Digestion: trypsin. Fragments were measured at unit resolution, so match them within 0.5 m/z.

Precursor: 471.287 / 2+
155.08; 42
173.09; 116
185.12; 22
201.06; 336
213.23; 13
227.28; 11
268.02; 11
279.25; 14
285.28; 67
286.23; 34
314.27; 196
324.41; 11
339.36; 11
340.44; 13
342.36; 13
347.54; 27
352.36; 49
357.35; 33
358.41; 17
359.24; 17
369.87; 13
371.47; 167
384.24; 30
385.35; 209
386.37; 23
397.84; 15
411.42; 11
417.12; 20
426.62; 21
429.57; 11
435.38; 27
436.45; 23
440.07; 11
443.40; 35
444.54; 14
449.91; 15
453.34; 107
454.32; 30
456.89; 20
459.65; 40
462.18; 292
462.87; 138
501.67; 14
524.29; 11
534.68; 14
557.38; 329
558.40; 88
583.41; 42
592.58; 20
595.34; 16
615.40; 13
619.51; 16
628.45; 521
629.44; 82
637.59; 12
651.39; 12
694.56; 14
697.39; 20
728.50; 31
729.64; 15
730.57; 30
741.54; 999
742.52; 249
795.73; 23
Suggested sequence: AEILSALPK, probability 0.75; else something else, probability 0.25
Precursor neutral mass: 940.559 Da
Marked peaks: y3 = 357.35 | y6 = 628.45 | y7 = 741.54 | y7²⁺ = 371.47 | b2 = 201.06 | b3 = 314.27 | a2 = 173.09 | p-H2O²⁺ = 462.18 | y6 13C = 629.44 | y7 13C = 742.52